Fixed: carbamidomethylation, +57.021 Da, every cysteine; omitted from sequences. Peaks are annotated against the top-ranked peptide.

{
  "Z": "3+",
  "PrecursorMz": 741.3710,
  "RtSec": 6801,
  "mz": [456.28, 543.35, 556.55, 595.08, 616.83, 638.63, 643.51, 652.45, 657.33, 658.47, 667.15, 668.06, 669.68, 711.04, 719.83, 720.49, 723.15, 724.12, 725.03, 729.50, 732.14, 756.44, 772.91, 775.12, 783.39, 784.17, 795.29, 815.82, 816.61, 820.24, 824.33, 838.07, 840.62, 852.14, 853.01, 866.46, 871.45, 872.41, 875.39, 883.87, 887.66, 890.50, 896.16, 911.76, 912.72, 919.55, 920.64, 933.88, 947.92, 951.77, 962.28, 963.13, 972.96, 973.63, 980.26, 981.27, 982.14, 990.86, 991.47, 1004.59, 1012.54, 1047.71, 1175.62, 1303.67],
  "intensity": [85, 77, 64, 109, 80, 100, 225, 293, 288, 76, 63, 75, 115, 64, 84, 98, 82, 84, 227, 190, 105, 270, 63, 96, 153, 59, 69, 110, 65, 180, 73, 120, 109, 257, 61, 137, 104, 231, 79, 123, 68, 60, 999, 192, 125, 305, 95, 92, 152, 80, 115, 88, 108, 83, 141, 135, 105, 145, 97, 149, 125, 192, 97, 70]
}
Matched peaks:
456.28  y4
543.35  y5
616.83  b11 2+
643.51  b12-H2O 2+
652.45  b12 2+
657.33  y6
658.47  y6 M+1
711.04  y13-H2O 2+
719.83  y13 2+
725.03  b13-H2O 2+
756.44  y7
783.39  b14 2+
840.62  b15 2+
871.45  a8 or y16-H2O 2+
883.87  b16 2+
919.55  y8
920.64  y8 M+1
973.63  y9-NH3
991.47  b18 2+
1012.54  b9
1047.71  y10
1175.62  b10
1303.67  b12
Peptide candidates: {"SFNNHLADLYGAYVNSTISK[+8.0142]": "90%"}
PTMs: a heavy SILAC label on K20 | Molecular formula: C93[13C]6H148N24[15N]2O32 | Theoretical neutral mass: 2221.0895 Da | Backbone bonds with an ion: 10 of 19 | From protein: Uncharacterized protein (NWMN_1187, A0A0H3KCG1) | Protein's organism: Staphylococcus aureus

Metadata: The analysed material came from Staphylococcus aureus subsp. aureus str. Newman. Digestion of the proteins employed trypsin. Ions fragmented via CID. Low-resolution MS/MS; allow 0.5 m/z on fragment masses.